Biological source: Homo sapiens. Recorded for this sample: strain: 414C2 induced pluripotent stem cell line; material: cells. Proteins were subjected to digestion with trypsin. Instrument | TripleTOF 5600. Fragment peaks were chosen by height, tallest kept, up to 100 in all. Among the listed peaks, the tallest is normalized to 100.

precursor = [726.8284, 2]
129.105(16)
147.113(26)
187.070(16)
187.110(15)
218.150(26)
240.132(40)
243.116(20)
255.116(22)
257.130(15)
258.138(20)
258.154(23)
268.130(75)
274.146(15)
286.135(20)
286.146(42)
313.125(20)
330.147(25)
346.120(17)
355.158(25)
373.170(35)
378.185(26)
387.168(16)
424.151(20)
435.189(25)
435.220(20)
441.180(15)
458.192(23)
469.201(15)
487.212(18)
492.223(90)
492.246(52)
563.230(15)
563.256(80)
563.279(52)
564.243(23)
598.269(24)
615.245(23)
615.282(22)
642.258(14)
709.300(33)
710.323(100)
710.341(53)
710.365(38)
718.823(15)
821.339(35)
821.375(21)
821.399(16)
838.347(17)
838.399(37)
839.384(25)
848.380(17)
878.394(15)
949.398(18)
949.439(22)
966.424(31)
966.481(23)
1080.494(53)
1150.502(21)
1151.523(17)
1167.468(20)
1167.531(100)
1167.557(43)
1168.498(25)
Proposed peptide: (ac)-GSVSNQQFAGGC(cam)AK, confident
Chemical formula: C59H93N19O22S
Precursor mass error: -2.8 ppm
Bonds covered: 11 of 13
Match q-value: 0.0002
From protein: Protein lin-28 homolog A (LIN28A, Q9H9Z2)
Location: 2-15
Organism: Homo sapiens
Observed mass: 1451.642 Da
Residues whose order the peaks leave open: G1-S2
What each peak is: 147.11 y1 +K | 218.15 y2 +A | 378.19 y3 +C(cam) | 492.22 y5 +GG | 563.26 y6 +A | 710.32 y7 +F | 838.40 y8 +Q | 1080.49 y10 +NQ | 1167.53 y11 +S | 187.07 b2 +(ac)-GS | 286.14 b3 +V | 373.17 b4 +S | 487.21 b5 +N | 615.28 b6 +Q | 821.38 y8-NH3 | 1150.50 y11-NH3 | 268.13 b3-H2O | 355.16 b4-H2O | 469.20 b5-H2O | 187.11 int(SV) | 346.12 int(AGGC(cam))